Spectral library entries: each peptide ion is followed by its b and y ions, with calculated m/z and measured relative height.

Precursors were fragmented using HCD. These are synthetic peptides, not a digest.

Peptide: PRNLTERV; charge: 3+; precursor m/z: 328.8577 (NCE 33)
118.086 = 3 (y1); 127.584 = 2 (b2 2+); 184.606 = 14 (b3 2+); 241.148 = 2 (b4 2+); 254.161 = 66 (b2); 274.187 = 24 (y2)
356.193 = 1 (b6 2+); 368.204 = 100 (b3); 403.230 = 56 (y3); 444.257 = 8 (y7 2+); 481.288 = 12 (b4); 504.278 = 67 (y4)
617.362 = 4 (y5); 731.405 = 2 (y6)

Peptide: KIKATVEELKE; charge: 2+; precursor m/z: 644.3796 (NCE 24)
148.060 = 39 (y1); 242.186 = 24 (b2); 276.155 = 31 (y2); 370.281 = 11 (b3); 389.239 = 22 (y3); 441.318 = 5 (b4)
450.263 = 4 (b8 2+); 506.806 = 8 (b9 2+); 518.282 = 5 (y4); 523.790 = 25 (y9 2+); 570.853 = 100 (b10 2+); 580.332 = 19 (y10 2+)
641.434 = 8 (b6); 647.325 = 6 (y5); 746.393 = 5 (y6); 770.477 = 6 (b7); 847.441 = 11 (y7); 899.520 = 26 (b8)
918.478 = 20 (y8); 1012.604 = 48 (b9); 1046.573 = 31 (y9); 1159.657 = 12 (y10)

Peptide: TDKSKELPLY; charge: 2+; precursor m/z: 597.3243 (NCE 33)
182.081 = 100 (y1); 217.082 = 31 (b2); 295.165 = 22 (y2); 345.177 = 10 (b3); 392.218 = 58 (y3); 401.719 = 6 (b7 2+)
432.209 = 10 (b4); 450.245 = 55 (b8 2+); 489.287 = 18 (y8 2+); 505.302 = 5 (y4); 506.787 = 41 (b9 2+); 546.800 = 7 (y9 2+)
560.304 = 8 (b5); 689.346 = 13 (b6); 762.440 = 5 (y6); 802.430 = 76 (b7); 849.472 = 22 (y7); 899.483 = 9 (b8)
977.567 = 13 (y8); 1012.567 = 21 (b9)

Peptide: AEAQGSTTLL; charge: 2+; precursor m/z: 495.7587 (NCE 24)
132.102 = 100 (y1); 201.087 = 34 (b2); 245.186 = 44 (y2); 272.124 = 10 (b3); 346.234 = 4 (y3); 400.183 = 13 (b4)
447.281 = 11 (y4); 457.204 = 5 (b5); 534.313 = 2 (y5); 544.236 = 12 (b6); 591.335 = 4 (y6); 645.284 = 4 (b7)
719.393 = 5 (y7); 746.332 = 42 (b8); 790.430 = 5 (y8); 859.416 = 24 (b9)

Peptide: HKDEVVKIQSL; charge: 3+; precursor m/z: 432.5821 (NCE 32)
110.071 = 64 (immonium H); 132.102 = 100 (y1); 191.098 = 6 (b3 2+); 219.134 = 68 (y2); 255.619 = 6 (b4 2+); 266.161 = 30 (b2)
305.153 = 36 (b5 2+); 347.193 = 8 (y3); 354.687 = 12 (b6 2+); 381.188 = 15 (b3); 418.735 = 21 (b7 2+); 458.279 = 2 (y8 2+)
475.277 = 32 (b8 2+); 510.231 = 42 (b4); 539.306 = 18 (b9 2+); 582.822 = 26 (b10 2+); 588.372 = 37 (y5); 609.299 = 60 (b5)
687.440 = 35 (y6); 708.367 = 68 (b6); 836.462 = 9 (b7); 949.547 = 4 (b8)

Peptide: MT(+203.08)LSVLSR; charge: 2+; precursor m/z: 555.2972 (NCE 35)
175.119 = 100 (y1); 262.151 = 17 (y2); 375.235 = 18 (y3); 474.303 = 17 (y4); 561.336 = 74 (y5); 674.420 = 90 (y6)

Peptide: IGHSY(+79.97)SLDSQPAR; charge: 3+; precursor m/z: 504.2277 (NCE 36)
171.113 = 3 (b2); 172.108 = 10 (y3 2+); 175.119 = 54 (y1); 246.156 = 10 (y2); 308.172 = 12 (b3); 343.209 = 100 (y3)
363.136 = 3 (b6 2+); 395.204 = 9 (b4); 471.267 = 8 (y4); 558.299 = 31 (y5); 638.233 = 3 (b5); 673.326 = 21 (y6)
725.265 = 31 (b6); 838.349 = 8 (b7); 953.376 = 11 (b8)

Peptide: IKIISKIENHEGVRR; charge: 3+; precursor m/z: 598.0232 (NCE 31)
175.119 = 8 (y1); 242.186 = 15 (b2); 244.159 = 1 (y4 2+); 355.270 = 12 (b3); 434.231 = 3 (y7 2+); 468.354 = 2 (b4)
487.310 = 3 (y4); 498.752 = 2 (y8 2+); 555.294 = 6 (y9 2+); 616.353 = 1 (y5); 619.342 = 8 (y10 2+); 662.858 = 40 (y11 2+)
719.400 = 62 (y12 2+); 775.942 = 100 (y13 2+); 839.989 = 10 (y14 2+); 867.454 = 1 (y7)